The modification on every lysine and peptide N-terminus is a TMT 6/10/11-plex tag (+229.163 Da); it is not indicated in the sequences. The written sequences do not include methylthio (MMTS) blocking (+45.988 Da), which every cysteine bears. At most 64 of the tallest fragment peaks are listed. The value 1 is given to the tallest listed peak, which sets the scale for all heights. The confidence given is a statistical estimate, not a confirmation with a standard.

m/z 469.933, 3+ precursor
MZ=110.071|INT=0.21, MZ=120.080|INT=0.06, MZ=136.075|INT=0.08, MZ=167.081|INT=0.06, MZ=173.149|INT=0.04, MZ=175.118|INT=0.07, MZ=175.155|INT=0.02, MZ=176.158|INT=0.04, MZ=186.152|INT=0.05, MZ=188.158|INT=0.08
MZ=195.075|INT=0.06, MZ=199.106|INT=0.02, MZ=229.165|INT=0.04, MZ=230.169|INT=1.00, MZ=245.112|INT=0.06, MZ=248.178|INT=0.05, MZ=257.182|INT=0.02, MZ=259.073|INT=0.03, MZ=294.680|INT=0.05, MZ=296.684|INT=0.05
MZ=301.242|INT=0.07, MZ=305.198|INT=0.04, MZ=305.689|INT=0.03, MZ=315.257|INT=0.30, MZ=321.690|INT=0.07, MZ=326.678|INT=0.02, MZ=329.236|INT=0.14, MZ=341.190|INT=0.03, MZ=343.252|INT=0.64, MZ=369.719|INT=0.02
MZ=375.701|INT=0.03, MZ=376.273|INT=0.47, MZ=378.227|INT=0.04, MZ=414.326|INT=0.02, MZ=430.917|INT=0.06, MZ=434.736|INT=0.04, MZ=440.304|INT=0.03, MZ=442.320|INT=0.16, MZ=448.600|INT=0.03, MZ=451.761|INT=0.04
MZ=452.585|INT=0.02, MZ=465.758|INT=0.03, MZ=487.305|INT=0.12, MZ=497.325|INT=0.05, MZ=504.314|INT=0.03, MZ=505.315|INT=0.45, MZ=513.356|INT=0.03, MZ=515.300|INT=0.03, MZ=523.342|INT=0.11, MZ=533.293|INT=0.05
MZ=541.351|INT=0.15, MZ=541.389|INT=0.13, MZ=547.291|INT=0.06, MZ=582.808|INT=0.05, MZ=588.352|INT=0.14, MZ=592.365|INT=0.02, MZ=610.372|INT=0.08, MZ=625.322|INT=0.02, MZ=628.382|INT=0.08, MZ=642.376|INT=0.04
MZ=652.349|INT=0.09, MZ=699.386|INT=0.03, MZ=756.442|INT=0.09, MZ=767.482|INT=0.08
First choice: IPTSQM(ox)EK (high, 99%)
Mods: oxidation on M6; Intensity explained: 61%; Bonds covered: 7 of 7; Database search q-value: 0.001; Protein: Growth factor receptor-bound protein 10 (Grb10, P0CE43); Residues: 161-168
Assigned peaks:
199.106	int PT
230.169	intact tag
294.680	y3-CH4SO++
315.257	a1
326.678	y3++
343.252	b1
376.273	y1
440.304	b2
448.600	precursor-CH4SO+++
487.305	y2-H2O
505.315	y2
513.356	a3
523.342	b3-H2O
541.351	b3
588.352	y3-CH4SO
610.372	b4-H2O
628.382	b4
652.349	y3
756.442	b5

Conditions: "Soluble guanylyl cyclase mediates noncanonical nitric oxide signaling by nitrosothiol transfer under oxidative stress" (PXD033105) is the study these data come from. Organisms in this study: Mus musculus and Rattus norvegicus. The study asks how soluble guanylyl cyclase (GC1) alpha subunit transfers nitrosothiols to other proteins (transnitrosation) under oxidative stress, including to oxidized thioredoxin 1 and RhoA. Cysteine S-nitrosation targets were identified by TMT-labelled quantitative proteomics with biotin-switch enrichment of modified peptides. Proteins digested with trypsin, TMT 10-plex labelled, pooled, high-pH RP fractionated; biotinylated (formerly S-nitrosated) peptides enriched by avidin affinity; nano-LC C18 on Orbitrap, data-dependent CID MS/MS. The sample was digested using trypsin. MS used: Q Exactive HF.